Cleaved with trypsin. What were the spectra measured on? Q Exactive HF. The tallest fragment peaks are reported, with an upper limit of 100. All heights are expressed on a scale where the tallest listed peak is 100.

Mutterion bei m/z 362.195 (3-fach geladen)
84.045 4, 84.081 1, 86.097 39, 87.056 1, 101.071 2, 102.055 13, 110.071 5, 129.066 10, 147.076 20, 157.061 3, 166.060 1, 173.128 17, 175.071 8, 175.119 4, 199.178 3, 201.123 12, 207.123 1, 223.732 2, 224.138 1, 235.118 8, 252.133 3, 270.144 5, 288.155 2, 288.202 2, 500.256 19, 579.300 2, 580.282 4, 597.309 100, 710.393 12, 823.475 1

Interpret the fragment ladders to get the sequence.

The neutral mass of the precursor (m/z 362.195, 3+) is 1083.563 Da.

y series, C-terminal end first, starting from the mass of water plus a proton (19.018):
y1 175.119: +156.101 = R
y ion 500.256: +325.137 = an unresolved gap
y ion 597.309: +97.053 = P
y ion 710.393: +113.084 = L/I
y ion 823.475: +113.082 = L/I
Remaining mass between the last y ion and MH+: 261.10 = a mass that would fit C(+57.02) + T, or F + N, or M(+15.99) + N

These steps get as far as [gap 261.10]LLP[gap 325.137]R, leaving the gaps open. L stands for leucine or isoleucine, which have the same mass.

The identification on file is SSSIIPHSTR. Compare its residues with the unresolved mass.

261.10 = SSS (calculated 261.096)
325.137 = HST (calculated 325.139)
Its calculated mass is 1083.567 Da, and the precursor gives 1083.563.

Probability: 0.99
Assignments:
175.119	y1
500.256	y4
597.309	y5
710.393	y6
823.475	y7
175.071	b2
579.300	y5-H2O
580.282	y5-NH3
157.061	b2-H2O
147.076	a2
173.128	SI-CO internal
201.123	SI internal
207.123	PH-CO internal
235.118	PH internal
270.144	SSI-H2O internal
288.155	SSI internal
86.097	imm. L/I
110.071	imm. H